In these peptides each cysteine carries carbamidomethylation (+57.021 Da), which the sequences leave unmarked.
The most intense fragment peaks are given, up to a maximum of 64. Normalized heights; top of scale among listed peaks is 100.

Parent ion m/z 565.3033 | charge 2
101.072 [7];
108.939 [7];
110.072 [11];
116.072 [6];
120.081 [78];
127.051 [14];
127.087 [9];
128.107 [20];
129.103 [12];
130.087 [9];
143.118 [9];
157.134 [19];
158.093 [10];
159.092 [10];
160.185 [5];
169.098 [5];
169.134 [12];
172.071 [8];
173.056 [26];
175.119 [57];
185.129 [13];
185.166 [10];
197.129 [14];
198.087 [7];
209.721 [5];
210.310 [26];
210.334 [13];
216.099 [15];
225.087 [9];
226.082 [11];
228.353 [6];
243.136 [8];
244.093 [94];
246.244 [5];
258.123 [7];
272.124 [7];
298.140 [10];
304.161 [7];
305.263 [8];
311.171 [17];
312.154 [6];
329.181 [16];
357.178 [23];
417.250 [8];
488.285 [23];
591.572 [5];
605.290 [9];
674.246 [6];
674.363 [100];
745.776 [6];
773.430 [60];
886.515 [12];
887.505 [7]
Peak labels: y1 at 175.119, y2 at 304.161, y3 at 417.250, y4 at 488.285, y5 at 674.363, y6 at 773.430, y7 at 886.515, b2 at 173.056, b3 at 244.093, b4 at 357.178, y1-NH3 at 158.093, b3-H2O at 226.082, a3 at 216.099, a4 at 329.181, int(AL-CO) at 157.134, int(AL) at 185.129, int(LE) at 243.136, int(WA) at 258.123, imm. W at 159.092
Candidate peptides: {"GDALVWALER": 0.99}
PTMs: none | Error: -0.6 ppm | Share of listed intensity explained: 57% | Bonds covered: 8 of 9 | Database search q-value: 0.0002 | Protein's organism: Cupriavidus necator | Measured neutral mass: 1128.592 Da

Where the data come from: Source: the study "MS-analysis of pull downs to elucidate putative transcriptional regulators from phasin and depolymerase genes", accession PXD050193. Sample: Cupriavidus necator H16. The sample: strain: Re2058/pCB113 (derived from H16); material: promoter pull-down eluate from crude protein extract; medium: mineral salts medium with canola oil and urea; treatment: promoter DNA pull-down. Peptides were generated by digestion with trypsin. Spectra from Q Exactive HF. The peak lists were processed by MaxQuant, which moves fragments of known charge to their 1+ m/z.